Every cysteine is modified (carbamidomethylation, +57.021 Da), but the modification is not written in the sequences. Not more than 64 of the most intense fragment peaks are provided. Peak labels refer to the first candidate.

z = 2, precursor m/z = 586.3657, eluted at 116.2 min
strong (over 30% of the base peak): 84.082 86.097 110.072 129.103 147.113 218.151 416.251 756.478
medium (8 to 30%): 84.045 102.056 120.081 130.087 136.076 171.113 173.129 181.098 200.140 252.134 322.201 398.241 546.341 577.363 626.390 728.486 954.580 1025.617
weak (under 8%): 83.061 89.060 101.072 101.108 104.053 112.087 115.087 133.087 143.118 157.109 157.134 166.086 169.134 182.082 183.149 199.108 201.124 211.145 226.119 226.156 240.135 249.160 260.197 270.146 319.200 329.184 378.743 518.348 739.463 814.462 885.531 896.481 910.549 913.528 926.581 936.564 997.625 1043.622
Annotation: 84.082 (imm K-NH3); 86.097 (imm L/I); 101.108 (imm K); 112.087 (imm R-NH3); 129.103 (y1-H2O); 130.087 (y1-NH3); 136.076 (imm Y); 147.113 (y1); 171.113 (internal-PT-CO); 181.098 (internal-PT-H2O); 183.149 (internal-IP-CO); 199.108 (internal-PT); 200.140 (y2-H2O); 201.124 (y2-NH3); 211.145 (internal-IP); 218.151 (y2); 252.134 (internal-PTA-H2O); 270.146 (internal-PTA); 319.200 (y3); 322.201 (b5(2+)); 378.743 (b6(2+)); 398.241 (y4-H2O); 416.251 (y4); 518.348 (a4); 546.341 (b4); 577.363 (precursor-H2O(2+)); 626.390 (y6); 728.486 (a6); 756.478 (b6); 926.581 (a8); 936.564 (b8-H2O); 954.580 (b8); 997.625 (a9); 1025.617 (b9)
Interpretation: RIYIPLPTAK
Posterior probability: 0.99
PTMs: none | Molecular formula: C56H94N14O13 | Monoisotopic mass: 1170.7125 Da | Matched intensity: 77% | Backbone bonds with an ion: 6 of 9 | Source protein: Katanin p60 ATPase-containing subunit A-like 1 (KATNAL1, Q9BW62) | Residues: 375-384

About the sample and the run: The sample was sourced from Homo sapiens. Conditions of this sample: material: glioblastoma cell line cells. Fragmentation used: HCD.